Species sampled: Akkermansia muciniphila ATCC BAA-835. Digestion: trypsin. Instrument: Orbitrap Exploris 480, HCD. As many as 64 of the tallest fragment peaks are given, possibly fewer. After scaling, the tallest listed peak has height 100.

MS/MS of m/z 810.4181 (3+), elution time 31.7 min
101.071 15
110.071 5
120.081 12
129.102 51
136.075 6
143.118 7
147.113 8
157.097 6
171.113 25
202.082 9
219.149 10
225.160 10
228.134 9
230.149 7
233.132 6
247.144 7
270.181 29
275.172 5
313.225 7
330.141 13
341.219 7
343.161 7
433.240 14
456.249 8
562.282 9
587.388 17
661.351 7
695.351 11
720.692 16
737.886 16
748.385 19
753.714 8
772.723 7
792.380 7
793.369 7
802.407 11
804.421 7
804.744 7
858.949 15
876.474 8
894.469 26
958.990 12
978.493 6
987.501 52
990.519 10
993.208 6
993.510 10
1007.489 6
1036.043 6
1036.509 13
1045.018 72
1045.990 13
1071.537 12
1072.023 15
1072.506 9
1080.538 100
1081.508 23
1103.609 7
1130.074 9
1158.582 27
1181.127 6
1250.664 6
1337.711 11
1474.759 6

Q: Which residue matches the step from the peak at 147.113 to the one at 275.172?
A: Between the peaks lies a gap of 128.059, matching glutamine (Q), for which the residue mass is 128.059.

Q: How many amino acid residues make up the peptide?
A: Residue count: 23.

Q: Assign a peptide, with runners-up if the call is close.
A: LGVADGEALEHSFLNKSVESAQK
Conf.: 99%

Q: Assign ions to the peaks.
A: 101.07: immonium Q | 110.07: immonium H | 120.08: immonium F | 129.10: y1-18 | 143.12: a2 | 147.11: y1 | 157.10: GV internal | 171.11: b2 | 228.13: LN internal | 270.18: b3 | 275.17: y2 | 313.23: a4 | 341.22: b4 | 343.16: GVAD internal | 433.24: y4 | 456.25: b5 | 562.28: y5 | 661.35: y6 | 720.69: y20^3+ | 737.89: y13^2+ | 748.39: y7 | 753.71: y21^3+ | 772.72: y22^3+ | 802.41: y14^2+ | 804.42: p-18^3+ | 804.74: p-17^3+ | 858.95: y15^2+ | 876.47: y8 | 894.47: y16^2+ | 958.99: y17^2+ | 978.49: y18-18^2+ | 987.50: y18^2+ | 990.52: y9 | 1036.51: y19-17^2+ | 1045.02: y19^2+ | 1071.54: y20-18^2+ | 1072.02: y20-17^2+ | 1080.54: y20^2+ | 1103.61: y10 | 1130.07: y21^2+ | 1158.58: y22^2+ | 1250.66: y11 | 1337.71: y12 | 1474.76: y13